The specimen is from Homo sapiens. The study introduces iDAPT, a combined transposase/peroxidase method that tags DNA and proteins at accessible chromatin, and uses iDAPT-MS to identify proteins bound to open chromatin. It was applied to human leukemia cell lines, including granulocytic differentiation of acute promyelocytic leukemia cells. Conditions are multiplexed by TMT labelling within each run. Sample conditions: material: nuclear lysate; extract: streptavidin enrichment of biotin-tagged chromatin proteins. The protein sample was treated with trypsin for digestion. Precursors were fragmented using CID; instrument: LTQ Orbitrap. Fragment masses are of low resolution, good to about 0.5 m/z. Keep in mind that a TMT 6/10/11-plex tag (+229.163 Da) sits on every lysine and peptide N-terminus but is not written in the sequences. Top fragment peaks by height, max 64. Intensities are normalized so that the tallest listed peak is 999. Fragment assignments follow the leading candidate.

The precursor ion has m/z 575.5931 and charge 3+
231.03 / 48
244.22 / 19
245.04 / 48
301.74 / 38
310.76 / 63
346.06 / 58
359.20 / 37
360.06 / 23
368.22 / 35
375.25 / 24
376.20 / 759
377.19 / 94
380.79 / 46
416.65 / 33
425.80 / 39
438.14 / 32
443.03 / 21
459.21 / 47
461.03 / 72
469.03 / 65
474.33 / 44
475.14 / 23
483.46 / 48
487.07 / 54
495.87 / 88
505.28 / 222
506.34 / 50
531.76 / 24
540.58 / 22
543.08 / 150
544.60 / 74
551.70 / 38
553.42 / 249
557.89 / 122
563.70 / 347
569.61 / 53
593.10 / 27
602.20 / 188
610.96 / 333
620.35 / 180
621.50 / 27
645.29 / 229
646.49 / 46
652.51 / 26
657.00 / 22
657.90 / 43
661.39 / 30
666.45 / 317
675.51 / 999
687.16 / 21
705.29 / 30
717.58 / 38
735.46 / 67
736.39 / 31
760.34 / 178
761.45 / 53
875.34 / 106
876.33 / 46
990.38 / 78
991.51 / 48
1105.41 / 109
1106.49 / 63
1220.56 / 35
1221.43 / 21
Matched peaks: 376.20 = y1, 505.28 = y2, 620.35 = y3, 310.76 = y3++, 735.46 = y4, 368.22 = y4++, 425.80 = y5++, 459.21 = b2, 645.29 = b3, 760.34 = b4, 875.34 = b5, 438.14 = b5++, 990.38 = b6, 495.87 = b6++, 1105.41 = b7, 553.42 = b7++, 1220.56 = b8, 610.96 = b8++, 675.51 = b9++, 666.45 = b9-H2O++, 377.19 = y1 iso1, 506.34 = y2 iso1, 621.50 = y3 iso1, 646.49 = b3 iso1, 736.39 = y4 iso1, 761.45 = b4 iso1, 876.33 = b5 iso1, 991.51 = b6 iso1, 1106.49 = b7 iso1, 1221.43 = b8 iso1
Likeliest peptide: DNWDDDDDEK
Assignment confidence: 99%
Modifications: only the fixed ones | Molecular formula: C66[13C]8H107N15[15N]2O30 | Error: -0.2 ppm | Intensity explained: 70% | Bonds covered: 8 of 9 | Protein: Eukaryotic translation initiation factor 3 subunit J (EIF3J, O75822) | Protein positions: 50-59 | Protein's organism: Homo sapiens | Observed mass: 1723.757 Da | Residues the ladder does not order: D1-N2